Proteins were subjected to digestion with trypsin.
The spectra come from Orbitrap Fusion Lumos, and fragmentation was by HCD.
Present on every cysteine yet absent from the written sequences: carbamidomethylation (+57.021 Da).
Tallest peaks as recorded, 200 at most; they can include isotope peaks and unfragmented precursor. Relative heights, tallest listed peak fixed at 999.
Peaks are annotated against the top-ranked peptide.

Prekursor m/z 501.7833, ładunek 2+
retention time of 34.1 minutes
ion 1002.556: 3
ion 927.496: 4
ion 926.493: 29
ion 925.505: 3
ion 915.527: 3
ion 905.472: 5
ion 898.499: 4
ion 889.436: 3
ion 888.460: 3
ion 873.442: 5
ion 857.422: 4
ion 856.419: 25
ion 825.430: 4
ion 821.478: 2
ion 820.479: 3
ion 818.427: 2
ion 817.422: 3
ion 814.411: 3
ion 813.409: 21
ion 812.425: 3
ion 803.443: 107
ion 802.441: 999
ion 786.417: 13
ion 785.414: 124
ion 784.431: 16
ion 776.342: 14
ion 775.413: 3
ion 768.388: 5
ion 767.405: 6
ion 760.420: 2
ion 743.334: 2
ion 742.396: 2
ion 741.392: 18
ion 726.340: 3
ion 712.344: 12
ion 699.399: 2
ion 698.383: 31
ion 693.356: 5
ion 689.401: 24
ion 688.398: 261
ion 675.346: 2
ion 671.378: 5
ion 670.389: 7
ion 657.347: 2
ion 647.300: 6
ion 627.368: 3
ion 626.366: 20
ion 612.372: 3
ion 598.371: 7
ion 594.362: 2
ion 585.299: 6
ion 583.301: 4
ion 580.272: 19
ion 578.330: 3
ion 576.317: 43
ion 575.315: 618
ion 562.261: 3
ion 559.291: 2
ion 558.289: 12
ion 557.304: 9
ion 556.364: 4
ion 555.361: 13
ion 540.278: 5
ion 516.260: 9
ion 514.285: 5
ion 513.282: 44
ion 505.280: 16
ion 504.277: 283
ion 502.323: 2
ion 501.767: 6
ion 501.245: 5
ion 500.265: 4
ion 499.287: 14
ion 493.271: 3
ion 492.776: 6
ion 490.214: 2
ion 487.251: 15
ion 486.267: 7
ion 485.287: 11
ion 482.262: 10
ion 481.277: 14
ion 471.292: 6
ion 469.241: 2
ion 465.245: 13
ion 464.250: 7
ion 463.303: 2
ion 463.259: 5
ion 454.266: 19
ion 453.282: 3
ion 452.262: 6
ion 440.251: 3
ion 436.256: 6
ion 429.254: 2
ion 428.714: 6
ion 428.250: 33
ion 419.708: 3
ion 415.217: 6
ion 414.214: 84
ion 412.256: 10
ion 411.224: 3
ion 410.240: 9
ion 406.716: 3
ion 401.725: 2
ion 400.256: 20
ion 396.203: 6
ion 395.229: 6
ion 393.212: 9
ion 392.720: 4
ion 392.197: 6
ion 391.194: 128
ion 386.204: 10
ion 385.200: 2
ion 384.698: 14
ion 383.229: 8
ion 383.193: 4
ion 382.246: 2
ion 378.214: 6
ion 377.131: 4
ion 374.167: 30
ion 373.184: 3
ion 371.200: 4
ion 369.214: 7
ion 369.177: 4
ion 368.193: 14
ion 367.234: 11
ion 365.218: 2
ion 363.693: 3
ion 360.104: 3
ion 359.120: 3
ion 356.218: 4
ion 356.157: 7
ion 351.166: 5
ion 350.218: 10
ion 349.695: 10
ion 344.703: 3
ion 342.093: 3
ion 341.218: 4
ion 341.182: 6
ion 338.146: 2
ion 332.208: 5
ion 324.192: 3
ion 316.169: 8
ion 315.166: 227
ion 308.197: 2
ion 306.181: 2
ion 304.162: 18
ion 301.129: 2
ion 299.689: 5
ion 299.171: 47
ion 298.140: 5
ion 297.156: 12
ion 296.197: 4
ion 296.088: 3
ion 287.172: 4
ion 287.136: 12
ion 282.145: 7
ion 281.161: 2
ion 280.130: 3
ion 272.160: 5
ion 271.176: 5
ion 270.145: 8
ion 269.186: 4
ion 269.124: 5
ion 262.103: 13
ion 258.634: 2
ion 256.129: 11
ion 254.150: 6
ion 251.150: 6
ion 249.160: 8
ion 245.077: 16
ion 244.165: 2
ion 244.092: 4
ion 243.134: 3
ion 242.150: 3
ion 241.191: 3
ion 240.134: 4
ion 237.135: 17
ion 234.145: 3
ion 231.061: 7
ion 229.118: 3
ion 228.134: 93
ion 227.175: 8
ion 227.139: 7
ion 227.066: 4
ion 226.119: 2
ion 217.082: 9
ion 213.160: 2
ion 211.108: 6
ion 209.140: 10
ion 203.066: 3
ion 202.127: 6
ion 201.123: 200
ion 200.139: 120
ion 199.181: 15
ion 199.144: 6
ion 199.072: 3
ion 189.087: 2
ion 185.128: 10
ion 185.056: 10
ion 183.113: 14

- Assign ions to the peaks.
  - y2, 304.162
- y3, 391.194
- y4, 504.277
- y5, 575.315
- y6, 688.398
- y6²⁺, 344.703
- y7, 802.441
- y7²⁺, 401.725
- y8, 915.527
- b2, 201.123
- b3, 315.166
- b4, 428.250
- b5, 499.287
- b6, 612.372
- b7, 699.399
- y2-NH3, 287.136
- y3-H2O, 373.184
- y3-NH3, 374.167
- y4-H2O, 486.267
- y4-NH3, 487.251
- y5-H2O, 557.304
- y5-NH3, 558.289
- y6-H2O, 670.389
- y6-NH3, 671.378
- y7-H2O, 784.431
- y7-NH3, 785.414
- y7-H2O²⁺, 392.720
- y7-NH3²⁺, 393.212
- y8-NH3, 898.499
- b2-H2O, 183.113
- b3-H2O, 297.156
- b3-NH3, 298.140
- b4-H2O, 410.240
- b4-NH3, 411.224
- b5-H2O, 481.277
- b5-NH3, 482.262
- b6-H2O, 594.362
- a3, 287.172
- a4, 400.256
- a5, 471.292
- precursor-H2O²⁺, 492.776
- precursor-NH3²⁺, 493.271
- precursor, 1002.556
- internal LA, 185.128
- internal SE-CO, 189.087
- internal SE-H2O, 199.072
- internal IN-CO, 200.139
- internal SE, 217.082
- internal IN, 228.134
- internal ALS-H2O, 254.150
- internal ALS, 272.160
- internal NLA, 299.171
- internal INL, 341.218
- internal INLA, 412.256
- b2+i, 202.127
- b3+i, 316.169
- y3+i, 392.197
- b4+i, 429.254
- y4+i, 505.280
- y5-NH3+i, 559.291
- y5+i, 576.317
- y6+i, 689.401
- y7-NH3+i, 786.417
- y7+i, 803.443

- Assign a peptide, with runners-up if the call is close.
  SINLALSER (confidence 99%)
Another precursor seems to contribute: YLHVLDDQ (2+), giving y2 262.103, y3 377.131, b3 414.214, y4 490.214, b4 513.282, b5 626.366, y6 726.340, b6 741.392, b7 856.419